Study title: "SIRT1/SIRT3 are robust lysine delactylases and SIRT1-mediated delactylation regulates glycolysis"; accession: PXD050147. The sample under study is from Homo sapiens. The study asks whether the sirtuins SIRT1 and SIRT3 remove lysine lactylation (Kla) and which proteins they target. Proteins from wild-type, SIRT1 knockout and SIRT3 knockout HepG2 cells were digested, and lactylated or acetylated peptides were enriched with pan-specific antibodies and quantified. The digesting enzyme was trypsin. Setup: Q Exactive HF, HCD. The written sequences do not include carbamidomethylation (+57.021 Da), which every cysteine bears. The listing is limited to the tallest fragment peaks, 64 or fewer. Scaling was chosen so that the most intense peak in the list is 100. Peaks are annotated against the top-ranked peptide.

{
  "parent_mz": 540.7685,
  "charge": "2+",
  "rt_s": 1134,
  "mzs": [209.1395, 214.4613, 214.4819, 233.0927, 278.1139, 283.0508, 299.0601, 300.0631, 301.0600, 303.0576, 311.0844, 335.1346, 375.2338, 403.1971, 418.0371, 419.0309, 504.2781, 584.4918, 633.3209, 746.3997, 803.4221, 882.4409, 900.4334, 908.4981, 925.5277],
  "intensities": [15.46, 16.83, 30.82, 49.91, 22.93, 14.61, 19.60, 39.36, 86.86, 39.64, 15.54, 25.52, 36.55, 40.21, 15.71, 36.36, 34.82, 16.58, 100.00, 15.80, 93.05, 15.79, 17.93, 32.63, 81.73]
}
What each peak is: 278.1139 = b2, 335.1346 = b3, 375.2338 = y2, 504.2781 = y3, 633.3209 = y4, 746.3997 = y5, 803.4221 = y6, 900.4334 = y7-17
Candidate: YNGLEEK(lac)R
P(correct): 0.90
Modifications: lactylation on K7
Intensity explained: 38%
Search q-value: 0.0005
Organism: Homo sapiens
Precursor neutral mass: 1079.522 Da